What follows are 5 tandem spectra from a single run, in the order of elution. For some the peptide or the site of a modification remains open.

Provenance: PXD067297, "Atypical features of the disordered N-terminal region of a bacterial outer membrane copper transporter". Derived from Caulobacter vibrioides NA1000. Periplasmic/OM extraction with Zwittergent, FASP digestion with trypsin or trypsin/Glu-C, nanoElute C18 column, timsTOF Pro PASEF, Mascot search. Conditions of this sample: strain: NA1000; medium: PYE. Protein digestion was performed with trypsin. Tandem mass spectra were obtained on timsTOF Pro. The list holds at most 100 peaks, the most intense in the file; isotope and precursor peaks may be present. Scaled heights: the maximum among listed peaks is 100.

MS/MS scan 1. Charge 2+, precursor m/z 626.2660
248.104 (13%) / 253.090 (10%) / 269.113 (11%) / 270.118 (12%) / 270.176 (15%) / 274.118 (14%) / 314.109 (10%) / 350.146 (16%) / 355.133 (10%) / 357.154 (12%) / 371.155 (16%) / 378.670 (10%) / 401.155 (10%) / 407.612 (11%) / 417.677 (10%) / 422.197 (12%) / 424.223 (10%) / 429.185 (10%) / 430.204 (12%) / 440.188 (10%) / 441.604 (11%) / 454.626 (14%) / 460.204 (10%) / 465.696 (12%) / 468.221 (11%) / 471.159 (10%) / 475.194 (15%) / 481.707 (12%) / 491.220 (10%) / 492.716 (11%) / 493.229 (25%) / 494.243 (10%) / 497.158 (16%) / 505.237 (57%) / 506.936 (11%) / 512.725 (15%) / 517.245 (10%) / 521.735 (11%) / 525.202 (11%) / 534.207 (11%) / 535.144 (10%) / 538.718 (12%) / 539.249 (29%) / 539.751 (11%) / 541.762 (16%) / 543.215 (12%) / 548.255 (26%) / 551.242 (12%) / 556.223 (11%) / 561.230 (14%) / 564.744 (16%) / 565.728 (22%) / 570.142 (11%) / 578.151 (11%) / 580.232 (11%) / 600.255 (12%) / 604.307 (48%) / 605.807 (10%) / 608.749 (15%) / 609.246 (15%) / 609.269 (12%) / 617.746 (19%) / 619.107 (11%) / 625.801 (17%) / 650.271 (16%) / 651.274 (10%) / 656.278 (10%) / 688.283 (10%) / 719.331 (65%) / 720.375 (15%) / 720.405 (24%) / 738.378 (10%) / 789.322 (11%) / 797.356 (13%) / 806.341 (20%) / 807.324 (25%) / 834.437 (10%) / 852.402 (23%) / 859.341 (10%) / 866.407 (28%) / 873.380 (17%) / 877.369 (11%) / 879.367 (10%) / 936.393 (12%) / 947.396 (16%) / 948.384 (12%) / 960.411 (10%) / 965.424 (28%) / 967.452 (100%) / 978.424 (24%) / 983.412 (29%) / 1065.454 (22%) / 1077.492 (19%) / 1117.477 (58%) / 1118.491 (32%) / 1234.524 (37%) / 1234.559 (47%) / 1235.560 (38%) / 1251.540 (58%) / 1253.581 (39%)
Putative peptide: WSTAPHDTSYS (confidence 75%)
Precursor neutral mass: 1250.517 Da
Peak labels:
269.113: y2 +YS
806.341: y7
877.369: y8 +A
978.424: y9 +T
1065.454: y10 +S
274.118: b2 +WS
983.412: b9
960.411: y9-H2O
357.154: b3-H2O
965.424: b9-H2O
564.744: b10-H2O++
617.746: precursor-NH3++

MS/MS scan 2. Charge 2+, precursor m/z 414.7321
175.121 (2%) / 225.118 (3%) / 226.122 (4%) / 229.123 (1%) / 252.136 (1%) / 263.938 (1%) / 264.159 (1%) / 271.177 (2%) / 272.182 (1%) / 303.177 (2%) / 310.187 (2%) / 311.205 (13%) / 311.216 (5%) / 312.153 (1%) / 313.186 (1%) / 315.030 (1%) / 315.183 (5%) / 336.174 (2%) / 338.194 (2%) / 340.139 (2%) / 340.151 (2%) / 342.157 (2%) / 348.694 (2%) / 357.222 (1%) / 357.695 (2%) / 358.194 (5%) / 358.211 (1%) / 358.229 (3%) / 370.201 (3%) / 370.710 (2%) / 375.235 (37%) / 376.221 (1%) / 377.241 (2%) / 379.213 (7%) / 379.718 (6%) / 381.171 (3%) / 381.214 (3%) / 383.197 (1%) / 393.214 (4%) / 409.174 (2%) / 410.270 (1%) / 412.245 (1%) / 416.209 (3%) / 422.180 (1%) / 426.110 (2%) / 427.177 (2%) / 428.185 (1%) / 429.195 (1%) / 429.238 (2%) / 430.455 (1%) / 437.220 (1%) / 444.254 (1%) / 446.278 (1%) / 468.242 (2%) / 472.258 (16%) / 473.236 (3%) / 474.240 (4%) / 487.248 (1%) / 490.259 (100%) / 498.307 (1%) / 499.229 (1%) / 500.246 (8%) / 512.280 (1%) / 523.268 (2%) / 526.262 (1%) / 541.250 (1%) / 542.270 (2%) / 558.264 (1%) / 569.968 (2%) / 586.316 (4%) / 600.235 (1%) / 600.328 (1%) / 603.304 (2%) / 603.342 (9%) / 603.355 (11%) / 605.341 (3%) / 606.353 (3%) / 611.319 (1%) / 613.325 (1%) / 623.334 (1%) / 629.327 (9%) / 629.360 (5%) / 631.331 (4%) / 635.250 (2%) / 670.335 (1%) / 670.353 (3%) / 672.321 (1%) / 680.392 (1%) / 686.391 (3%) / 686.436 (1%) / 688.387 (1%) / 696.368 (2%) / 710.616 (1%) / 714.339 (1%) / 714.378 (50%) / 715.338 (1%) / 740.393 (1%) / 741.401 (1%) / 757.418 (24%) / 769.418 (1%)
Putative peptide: AAT[Dehydrated]LDSLR (confidence 90%)
Modifications: dehydration on T3
Elemental formula: C35H61N11O12
Calculated monoisotopic mass: 827.4501 Da
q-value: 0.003
Source protein: 2-oxoglutarate dehydrogenase E1 component (sucA, A0A0H3C4B5)
Species: Caulobacter vibrioides
Precursor neutral mass: 827.450 Da
Peak labels:
175.121: y1 +R
375.235: y3 +SL
490.259: y4 +D
603.342: y5 +L
686.391: y6 +T[Dehydrated]
757.418: y7 +A
379.213: y7++
226.122: b3 +AAT[Dehydrated]
271.177: y2-NH3
357.222: y3-H2O
358.211: y3-NH3
472.258: y4-H2O
473.236: y4-NH3
586.316: y5-NH3
740.393: y7-NH3
370.201: y7-H2O++
312.153: int. T[Dehydrated]LD
379.718: y7++ iso1

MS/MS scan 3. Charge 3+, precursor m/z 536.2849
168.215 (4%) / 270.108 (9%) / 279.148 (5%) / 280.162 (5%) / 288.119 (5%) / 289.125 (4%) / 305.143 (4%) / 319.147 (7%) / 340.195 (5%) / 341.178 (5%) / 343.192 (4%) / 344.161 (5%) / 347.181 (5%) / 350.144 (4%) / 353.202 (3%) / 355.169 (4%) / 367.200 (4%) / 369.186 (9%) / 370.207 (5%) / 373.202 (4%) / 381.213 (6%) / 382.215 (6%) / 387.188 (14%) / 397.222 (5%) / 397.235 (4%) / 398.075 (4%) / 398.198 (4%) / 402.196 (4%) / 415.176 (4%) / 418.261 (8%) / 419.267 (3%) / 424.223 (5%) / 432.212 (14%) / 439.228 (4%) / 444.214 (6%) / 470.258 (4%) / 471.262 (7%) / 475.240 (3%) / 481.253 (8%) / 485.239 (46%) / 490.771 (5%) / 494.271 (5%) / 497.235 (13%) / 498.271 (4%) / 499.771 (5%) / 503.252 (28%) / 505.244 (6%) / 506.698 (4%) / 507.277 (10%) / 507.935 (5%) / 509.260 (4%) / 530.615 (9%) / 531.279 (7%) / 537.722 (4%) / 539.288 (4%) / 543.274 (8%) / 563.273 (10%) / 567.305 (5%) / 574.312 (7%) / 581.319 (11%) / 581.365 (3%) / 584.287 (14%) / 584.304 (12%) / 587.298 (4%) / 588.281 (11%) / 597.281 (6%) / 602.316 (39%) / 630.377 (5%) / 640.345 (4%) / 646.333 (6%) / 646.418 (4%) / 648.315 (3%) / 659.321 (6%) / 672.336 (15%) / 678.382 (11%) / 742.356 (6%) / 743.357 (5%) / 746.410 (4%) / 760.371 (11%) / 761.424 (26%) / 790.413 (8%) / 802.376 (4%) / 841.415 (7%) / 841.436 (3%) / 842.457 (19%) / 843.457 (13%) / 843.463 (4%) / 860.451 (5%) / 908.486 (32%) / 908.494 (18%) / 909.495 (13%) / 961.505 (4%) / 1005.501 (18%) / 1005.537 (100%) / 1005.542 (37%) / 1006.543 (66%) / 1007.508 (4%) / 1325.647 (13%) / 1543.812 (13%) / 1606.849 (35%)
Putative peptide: SKADTVPFT[Dehydrated]PYATVK (confidence 90%)
Modifications: dehydration on T9
Elemental formula: C75H115N17O22
Calculated monoisotopic mass: 1605.8403 Da
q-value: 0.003
Source protein: Cytochrome b (CCNA_00506, A0A0H3C607)
Species: Caulobacter vibrioides
Precursor neutral mass: 1605.833 Da
Peak labels:
418.261: y4
581.319: y5 +Y
678.382: y6 +P
761.424: y7 +T[Dehydrated]
381.213: y7++
908.486: y8 +F
1005.542: y9 +P
507.277: y14+++
402.196: b4
503.252: b5 +T
602.316: b6 +V
494.271: y9-H2O++
485.239: b5-H2O
584.304: b6-H2O
341.178: b7-H2O++
505.244: b10-NH3++
672.336: b13-H2O++
530.615: precursor-NH3+++
1606.849: precursor
270.108: int. ADT-H2O
288.119: int. ADT
344.161: int. T[Dehydrated]PY
387.188: int. ADTV
588.281: int. PFT[Dehydrated]PY
659.321: int. PFT[Dehydrated]PYA
419.267: y4 iso1
909.495: y8 iso1

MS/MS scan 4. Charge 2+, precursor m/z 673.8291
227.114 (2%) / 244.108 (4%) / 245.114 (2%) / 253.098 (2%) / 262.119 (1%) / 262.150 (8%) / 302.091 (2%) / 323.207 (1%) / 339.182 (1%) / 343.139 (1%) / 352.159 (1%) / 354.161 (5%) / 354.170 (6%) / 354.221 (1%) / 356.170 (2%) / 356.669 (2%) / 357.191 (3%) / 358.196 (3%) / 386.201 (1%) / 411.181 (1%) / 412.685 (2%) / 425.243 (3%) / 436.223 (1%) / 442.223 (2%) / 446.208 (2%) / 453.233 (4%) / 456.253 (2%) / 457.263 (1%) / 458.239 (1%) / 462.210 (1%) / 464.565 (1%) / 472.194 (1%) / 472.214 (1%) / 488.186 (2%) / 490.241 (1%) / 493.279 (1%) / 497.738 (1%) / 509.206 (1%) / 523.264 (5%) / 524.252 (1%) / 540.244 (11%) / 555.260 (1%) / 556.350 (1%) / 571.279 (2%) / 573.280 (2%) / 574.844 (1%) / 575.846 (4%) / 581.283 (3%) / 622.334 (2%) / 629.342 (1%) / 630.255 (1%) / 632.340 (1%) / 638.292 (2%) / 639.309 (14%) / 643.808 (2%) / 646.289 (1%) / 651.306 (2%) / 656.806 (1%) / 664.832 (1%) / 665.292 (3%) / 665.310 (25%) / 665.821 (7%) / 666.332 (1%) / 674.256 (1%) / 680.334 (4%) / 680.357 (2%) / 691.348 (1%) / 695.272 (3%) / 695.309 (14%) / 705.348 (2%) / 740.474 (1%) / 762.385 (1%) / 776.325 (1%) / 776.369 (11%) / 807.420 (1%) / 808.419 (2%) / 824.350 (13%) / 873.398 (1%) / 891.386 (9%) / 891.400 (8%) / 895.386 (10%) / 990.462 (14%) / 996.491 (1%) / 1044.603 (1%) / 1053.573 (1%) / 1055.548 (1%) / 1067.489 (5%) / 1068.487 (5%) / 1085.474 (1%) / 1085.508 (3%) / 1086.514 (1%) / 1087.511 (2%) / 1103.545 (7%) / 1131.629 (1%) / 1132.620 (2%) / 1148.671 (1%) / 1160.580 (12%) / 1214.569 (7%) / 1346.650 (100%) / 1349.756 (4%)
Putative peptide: WGLVDHVYDSR (confidence 99%)
Modifications: none
Elemental formula: C61H87N17O18
Calculated monoisotopic mass: 1345.6415 Da
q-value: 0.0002
Source protein: ATP-dependent Clp protease proteolytic subunit (clpP, B8GX16)
Species: Caulobacter vibrioides
Precursor neutral mass: 1345.644 Da
Cleavage: one end was not made by the enzyme
Peak labels:
262.150: y2 +SR
540.244: y4 +YD
639.309: y5 +V
776.369: y6 +H
891.400: y7 +D
446.208: y7++
990.462: y8 +V
1103.545: y9 +L
1160.580: y10 +G
244.108: b2 +WG
357.191: b3 +L
456.253: b4 +V
571.279: b5 +D
807.420: b7 +HV
1085.508: b9 +YD
873.398: y7-H2O
339.182: b3-H2O
1067.489: b9-H2O
664.832: precursor-H2O++
665.310: precursor-NH3++
1346.650: precursor
352.159: int. VDH
1068.487: b9-H2O iso1
1086.514: b9 iso1

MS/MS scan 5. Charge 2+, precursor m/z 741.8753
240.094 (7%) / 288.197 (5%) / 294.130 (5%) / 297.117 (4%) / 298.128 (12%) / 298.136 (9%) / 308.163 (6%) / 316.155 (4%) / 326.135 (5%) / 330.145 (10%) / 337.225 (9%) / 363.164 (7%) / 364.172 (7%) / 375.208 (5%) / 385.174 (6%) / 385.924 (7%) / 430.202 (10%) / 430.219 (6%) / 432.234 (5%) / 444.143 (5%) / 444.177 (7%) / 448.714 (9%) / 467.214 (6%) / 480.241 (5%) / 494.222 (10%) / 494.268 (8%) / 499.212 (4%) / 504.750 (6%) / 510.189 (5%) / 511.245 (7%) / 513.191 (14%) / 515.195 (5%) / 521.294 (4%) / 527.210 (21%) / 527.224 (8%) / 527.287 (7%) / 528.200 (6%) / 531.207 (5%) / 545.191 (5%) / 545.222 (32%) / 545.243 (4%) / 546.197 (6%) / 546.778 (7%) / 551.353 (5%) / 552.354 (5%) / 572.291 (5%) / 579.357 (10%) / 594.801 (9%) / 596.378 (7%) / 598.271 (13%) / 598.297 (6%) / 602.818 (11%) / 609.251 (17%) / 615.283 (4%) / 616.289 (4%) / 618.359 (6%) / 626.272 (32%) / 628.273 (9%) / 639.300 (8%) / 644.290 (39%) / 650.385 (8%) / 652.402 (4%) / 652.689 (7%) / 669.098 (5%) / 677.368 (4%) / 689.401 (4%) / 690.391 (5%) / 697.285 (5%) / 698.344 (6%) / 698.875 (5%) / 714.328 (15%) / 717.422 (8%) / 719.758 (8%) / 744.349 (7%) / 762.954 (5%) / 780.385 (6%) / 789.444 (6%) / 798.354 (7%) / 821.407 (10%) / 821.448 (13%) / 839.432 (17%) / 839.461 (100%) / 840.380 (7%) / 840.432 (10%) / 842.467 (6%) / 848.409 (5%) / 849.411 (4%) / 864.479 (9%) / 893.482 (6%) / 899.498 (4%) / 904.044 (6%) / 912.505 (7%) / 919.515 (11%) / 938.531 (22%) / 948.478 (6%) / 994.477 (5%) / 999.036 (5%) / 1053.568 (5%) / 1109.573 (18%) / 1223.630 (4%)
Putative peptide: DSINDVPGPITLAGN (confidence 75%)
Precursor neutral mass: 1481.736 Da
Peak labels:
839.461: y9
938.531: y10 +V
1053.568: y11 +D
316.155: b3 +DSI
430.202: b4 +N
545.222: b5 +D
644.290: b6 +V
798.354: b8 +PG
821.448: y9-H2O
298.136: b3-H2O
527.210: b5-H2O
528.200: b5-NH3
626.272: b6-H2O